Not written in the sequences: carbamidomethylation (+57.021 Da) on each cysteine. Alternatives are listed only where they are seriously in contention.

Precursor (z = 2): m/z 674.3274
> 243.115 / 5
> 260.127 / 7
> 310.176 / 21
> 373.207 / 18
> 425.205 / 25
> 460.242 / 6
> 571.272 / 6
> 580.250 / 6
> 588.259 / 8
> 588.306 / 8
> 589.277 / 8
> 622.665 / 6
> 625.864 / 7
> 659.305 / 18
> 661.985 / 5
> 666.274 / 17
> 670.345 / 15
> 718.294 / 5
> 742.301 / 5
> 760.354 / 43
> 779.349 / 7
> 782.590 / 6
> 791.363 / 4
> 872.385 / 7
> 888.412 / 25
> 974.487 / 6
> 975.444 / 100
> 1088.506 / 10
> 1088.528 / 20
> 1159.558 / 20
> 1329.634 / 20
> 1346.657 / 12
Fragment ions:
mz,ion
975.444,y8
760.354,y6
888.412,y7
425.205,y3
310.176,y2
1088.528,y9
1159.558,y10
659.305,y5
373.207,b4
588.306,b6
260.127,b3
571.272,b6-17
460.242,b5
Potential peptides:
  STAISQTAYN[+0.9840]YK, probability 0.99
Mods: deamidation on N10 | Explained intensity: 66% | Bond coverage: 8 of 11 | Order not fixed by the main ion series: S1-T2, A8-Y9, Y11-K12

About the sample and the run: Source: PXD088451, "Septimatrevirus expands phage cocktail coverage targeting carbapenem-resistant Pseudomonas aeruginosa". Septimatrevirus and Pbunavirus phages were isolated and characterized for host range against carbapenem-resistant Pseudomonas aeruginosa, cytotoxicity and cocktail stability. Proteomics was used to characterize a purified phage preparation (virion proteins); a single run is deposited. Digestion protease: trypsin. The instrument used was timsTOF HT.